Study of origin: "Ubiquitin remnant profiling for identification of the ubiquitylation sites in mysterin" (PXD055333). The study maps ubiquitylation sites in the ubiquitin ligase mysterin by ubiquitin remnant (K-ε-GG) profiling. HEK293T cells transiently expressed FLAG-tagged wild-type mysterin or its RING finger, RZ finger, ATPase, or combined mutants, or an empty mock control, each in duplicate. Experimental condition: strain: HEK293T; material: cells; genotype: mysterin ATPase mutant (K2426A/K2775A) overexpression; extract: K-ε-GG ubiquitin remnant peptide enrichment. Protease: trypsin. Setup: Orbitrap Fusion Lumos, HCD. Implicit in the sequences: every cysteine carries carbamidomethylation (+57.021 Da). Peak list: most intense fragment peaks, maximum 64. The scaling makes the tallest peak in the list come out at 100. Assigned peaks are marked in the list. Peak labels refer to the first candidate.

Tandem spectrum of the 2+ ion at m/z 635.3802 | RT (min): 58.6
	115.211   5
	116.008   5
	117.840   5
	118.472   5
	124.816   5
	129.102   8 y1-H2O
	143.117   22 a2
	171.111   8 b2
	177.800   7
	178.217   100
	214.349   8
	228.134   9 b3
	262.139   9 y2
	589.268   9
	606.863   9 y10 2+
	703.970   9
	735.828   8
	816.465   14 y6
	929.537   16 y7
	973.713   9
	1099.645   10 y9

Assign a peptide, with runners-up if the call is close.
GIGILK[GG]QAIDK
Chance of being right: 99%
Competing matches: n/a

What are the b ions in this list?
b2 and b3.

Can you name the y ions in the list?
y2, y6, y7, y9 and y10.

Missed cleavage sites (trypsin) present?
No missed sites.